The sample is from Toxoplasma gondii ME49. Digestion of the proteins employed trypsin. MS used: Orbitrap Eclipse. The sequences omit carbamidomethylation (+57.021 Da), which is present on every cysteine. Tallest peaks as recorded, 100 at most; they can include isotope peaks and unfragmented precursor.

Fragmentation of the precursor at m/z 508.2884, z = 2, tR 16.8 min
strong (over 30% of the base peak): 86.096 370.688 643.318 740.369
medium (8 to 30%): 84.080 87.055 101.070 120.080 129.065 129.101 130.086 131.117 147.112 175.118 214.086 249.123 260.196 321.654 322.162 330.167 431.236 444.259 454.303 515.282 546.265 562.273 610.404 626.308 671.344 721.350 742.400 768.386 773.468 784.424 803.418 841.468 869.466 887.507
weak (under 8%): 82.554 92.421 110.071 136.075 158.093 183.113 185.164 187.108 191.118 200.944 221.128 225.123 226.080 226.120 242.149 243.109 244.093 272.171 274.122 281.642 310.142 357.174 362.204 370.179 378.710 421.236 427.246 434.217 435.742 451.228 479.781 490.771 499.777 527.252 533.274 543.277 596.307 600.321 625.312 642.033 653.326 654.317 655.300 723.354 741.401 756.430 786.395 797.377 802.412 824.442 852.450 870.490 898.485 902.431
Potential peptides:
1) GANYRPPIK: firm
PTMs: none
Elemental formula: C46H74N14O12
Calculated mass: 1014.5611 Da
Precursor mass error: +1.2 ppm
Share of listed intensity explained: 42%
Backbone bonds with an ion: 8 of 8
From protein: Eukaryotic translation initiation factor 3 subunit B (TGME49_222860, A0A125YS99)
Protein's organism: Toxoplasma gondii
Order not shown by the fragments: none
Annotated peaks:
86.096 imm(L/I)
147.112 y1
887.507 y7
869.466 b8
330.167 b6++
841.468 a8
129.101 y1-H2O
444.259 y7++
101.070 a2
773.468 y6
84.080 imm(K-NH3)
130.086 y1-NH3
562.273 b5
610.404 y5
260.196 y2
129.065 b2
454.303 y4
87.055 imm(N)
321.654 b6-NH3++
243.109 b3
756.430 y6-NH3
499.777 precursor-NH3++
370.179 b7-NH3++
479.781 y8++
870.490 y7-NH3
136.075 imm(Y)
435.742 y7-NH3++
852.450 b8-NH3
281.642 b5++
434.217 NYR internal
226.080 b3-NH3